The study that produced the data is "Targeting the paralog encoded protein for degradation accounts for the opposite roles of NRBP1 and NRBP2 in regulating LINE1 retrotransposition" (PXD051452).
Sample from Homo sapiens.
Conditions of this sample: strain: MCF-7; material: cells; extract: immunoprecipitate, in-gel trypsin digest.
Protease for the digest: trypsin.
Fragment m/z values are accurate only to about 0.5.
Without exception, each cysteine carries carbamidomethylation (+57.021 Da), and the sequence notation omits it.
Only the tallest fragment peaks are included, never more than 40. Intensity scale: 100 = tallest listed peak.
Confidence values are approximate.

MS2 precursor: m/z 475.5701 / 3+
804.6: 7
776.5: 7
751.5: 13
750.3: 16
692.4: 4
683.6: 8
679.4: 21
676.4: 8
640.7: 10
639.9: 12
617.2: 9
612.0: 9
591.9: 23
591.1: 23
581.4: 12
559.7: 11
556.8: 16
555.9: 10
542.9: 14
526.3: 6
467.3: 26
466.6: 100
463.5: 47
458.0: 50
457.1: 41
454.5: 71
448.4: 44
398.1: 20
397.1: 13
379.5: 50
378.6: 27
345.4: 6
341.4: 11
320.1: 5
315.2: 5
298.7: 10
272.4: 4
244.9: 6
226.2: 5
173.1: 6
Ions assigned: 315.2 = y3, 581.4 = y5, 454.5 = b4, 555.9 = b10^2, 591.1 = b11^2, 639.9 = b12^2, 226.2 = y2-H2O, 173.1 = a2
Interpretation: [Acetyl]-ASRPSAMTHEAPK
Confidence: unlikely, 25%
Neutral mass: 1423.688 Da